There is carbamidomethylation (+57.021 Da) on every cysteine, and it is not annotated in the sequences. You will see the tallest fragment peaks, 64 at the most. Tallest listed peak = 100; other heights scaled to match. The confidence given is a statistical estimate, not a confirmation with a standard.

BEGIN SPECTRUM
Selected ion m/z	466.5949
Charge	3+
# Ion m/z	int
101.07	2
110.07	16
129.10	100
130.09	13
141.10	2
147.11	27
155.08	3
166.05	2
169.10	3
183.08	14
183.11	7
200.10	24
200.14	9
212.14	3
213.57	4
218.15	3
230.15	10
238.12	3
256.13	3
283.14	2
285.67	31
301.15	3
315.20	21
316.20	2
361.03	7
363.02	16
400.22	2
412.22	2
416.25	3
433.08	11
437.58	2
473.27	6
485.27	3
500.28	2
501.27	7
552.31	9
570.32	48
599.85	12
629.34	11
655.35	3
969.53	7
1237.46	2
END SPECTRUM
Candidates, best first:
1. AQTKAEAKPGTPAK - 0.99
Mods: none
Molecular formula: C60H104N18O20
Monoisotopic mass: 1396.7674 Da
Mass error: -3.3 ppm
Intensity explained: 81%
Bond coverage: 10 of 13
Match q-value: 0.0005
Organism: Mus musculus
Measured neutral mass: 1396.763 Da
Peak identities: 129.10 y1-H2O, 570.32 y6, 285.67 y6++, 147.11 y1, 200.10 b2, 315.20 y3, 183.08 b2-NH3, 130.09 y1-NH3, 599.85 y12++, 230.15 int TK, 552.31 y6-H2O, 200.14 y2-H2O, 969.53 y10, 473.27 y5, 301.15 b3, 155.08 int PG, 256.13 int PGT, 218.15 y2, 485.27 y10++, 238.12 int PGT-H2O, 212.14 int TK-H2O, 169.10 int PA, 416.25 y4, 655.35 y13-NH3++, 141.10 int PA-CO, 500.28 b5, 283.14 b3-H2O, 400.22 int KAEA, 412.22 b4-NH3, 101.07 imm Q

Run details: Source organism: Mus musculus. Proteins were subjected to digestion with trypsin. Mass spectrometer: Q Exactive.